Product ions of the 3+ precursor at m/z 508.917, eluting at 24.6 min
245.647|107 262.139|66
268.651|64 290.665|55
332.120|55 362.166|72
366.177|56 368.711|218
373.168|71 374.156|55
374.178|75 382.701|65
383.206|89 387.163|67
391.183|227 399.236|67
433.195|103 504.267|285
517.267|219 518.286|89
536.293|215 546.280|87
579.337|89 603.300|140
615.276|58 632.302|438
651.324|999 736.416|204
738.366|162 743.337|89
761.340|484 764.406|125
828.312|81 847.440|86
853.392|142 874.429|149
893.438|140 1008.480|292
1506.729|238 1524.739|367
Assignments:
- 517.267: y4
- 632.302: y5
- 761.340: y6
- 874.429: y7
- 399.236: b3
- 536.293: b4
- 268.651: b4++
- 651.324: b5
- 764.406: b6
- 382.701: b6++
- 893.438: b7
- 1008.480: b8
- 387.163: y3-NH3
- 615.276: y5-NH3
- 743.337: y6-H2O
- 518.286: b4-H2O
- 736.416: a6
- 1524.739: precursor
- 366.177: int. LHD
Proposed sequence: ERLHDLEDLNDR
Match confidence: 0.99
Modifications: none
Chemical formula: C62H101N21O24
Calculated mass: 1523.7328 Da
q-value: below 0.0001
Source protein: phosphoenolpyruvate--protein phosphotransferase (ptsP, A0A0H3C823)
Residues: 305-316
Order taken from the database: E1-L3, L9-R12
Another precursor seems to contribute: SHHALGANSFIEDK, 3+, precursor 509.25. Ions: y2 262.139, y3 391.183, b4 433.195, y4 504.267, b5 546.280, b6 603.300, y6 738.366

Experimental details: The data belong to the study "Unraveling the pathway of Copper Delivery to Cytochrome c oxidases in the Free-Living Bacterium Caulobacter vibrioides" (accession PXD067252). The biological material was derived from Caulobacter vibrioides NA1000. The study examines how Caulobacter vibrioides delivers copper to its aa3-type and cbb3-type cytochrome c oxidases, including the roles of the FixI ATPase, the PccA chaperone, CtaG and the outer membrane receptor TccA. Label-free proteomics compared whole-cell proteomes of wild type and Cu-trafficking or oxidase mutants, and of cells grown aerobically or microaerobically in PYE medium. Sample details: strain: NA1000; material: whole cells. Proteins were subjected to digestion with trypsin. Instrument: timsTOF Pro.